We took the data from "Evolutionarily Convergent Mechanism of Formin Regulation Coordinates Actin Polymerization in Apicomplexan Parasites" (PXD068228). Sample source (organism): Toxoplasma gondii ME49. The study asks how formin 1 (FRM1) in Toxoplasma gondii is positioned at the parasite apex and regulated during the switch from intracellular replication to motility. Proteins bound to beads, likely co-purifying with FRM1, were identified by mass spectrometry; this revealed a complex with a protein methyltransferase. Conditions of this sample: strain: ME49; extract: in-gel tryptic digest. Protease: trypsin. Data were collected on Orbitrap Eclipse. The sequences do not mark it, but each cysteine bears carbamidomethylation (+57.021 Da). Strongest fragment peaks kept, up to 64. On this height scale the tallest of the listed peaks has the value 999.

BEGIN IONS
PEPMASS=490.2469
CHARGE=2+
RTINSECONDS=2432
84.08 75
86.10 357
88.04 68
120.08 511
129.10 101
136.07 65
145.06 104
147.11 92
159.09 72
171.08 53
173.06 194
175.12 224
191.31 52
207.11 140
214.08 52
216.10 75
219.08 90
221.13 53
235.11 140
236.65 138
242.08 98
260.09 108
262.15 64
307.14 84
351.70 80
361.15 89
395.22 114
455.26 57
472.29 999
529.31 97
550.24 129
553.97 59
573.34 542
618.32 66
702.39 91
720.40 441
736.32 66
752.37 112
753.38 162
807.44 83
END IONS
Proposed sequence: DGSFTPLSR
P(correct): 0.99
Next best: none in contention
Monoisotopic mass: 978.4771 Da | Precursor error: +2.2 ppm | Share of listed intensity explained: 73% | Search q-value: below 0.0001 | Organism: Toxoplasma gondii | Neutral mass: 978.479 Da
Identified fragments:
472.29: y4
573.34: y5
120.08: F immonium
720.40: y6
86.10: L/I immonium
175.12: y1
173.06: b2
207.11: internal SF-CO
235.11: internal SF
236.65: y4++
395.22: y7-H2O++
260.09: b3
145.06: a2
242.08: b3-H2O
702.39: y6-H2O
807.44: y7
351.70: y6-H2O++
88.04: a1
262.15: y2
455.26: y4-NH3